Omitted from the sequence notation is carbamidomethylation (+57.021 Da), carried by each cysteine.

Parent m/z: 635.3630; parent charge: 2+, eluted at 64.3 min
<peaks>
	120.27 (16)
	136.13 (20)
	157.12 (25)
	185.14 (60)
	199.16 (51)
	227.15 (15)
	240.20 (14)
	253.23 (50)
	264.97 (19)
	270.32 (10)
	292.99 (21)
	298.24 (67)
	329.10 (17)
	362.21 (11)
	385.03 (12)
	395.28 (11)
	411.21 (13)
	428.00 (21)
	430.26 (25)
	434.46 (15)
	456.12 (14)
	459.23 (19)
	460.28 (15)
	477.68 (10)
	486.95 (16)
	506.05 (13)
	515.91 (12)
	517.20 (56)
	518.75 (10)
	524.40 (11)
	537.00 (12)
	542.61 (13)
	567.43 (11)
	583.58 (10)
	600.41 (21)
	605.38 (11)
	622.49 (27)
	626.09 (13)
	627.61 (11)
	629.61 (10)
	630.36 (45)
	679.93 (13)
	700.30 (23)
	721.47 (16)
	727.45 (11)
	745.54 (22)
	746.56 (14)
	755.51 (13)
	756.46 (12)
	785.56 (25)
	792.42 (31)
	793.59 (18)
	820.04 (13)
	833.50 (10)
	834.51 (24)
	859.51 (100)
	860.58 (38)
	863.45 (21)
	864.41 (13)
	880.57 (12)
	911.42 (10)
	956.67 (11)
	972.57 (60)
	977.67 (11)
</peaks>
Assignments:
mz,ion
157.12,a2 or y1-H2O
185.14,b2
270.32,a3
298.24,b3
411.21,b4
430.26,y4
486.95,y9²⁺
517.20,y5
630.36,y6
745.54,y7
859.51,y8
860.58,y8 13C
972.57,y9
Assignment: IAILNDLSPASR (near certain)
Modifications: none
Intensity explained: 39%
Backbone bonds with an ion: 7 of 11
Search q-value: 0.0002
Protein's organism: Methylorubrum extorquens

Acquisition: The sample is from Methylorubrum extorquens PA1. Sample details: strain: PA1; material: bacterial cells; setting: in planta (Arabidopsis thaliana phyllosphere). Digestion of the proteins employed trypsin. Fragmentation was carried out by HCD, with Orbitrap Fusion as the instrument. Fragments were measured at unit resolution, so match them within 0.5 m/z.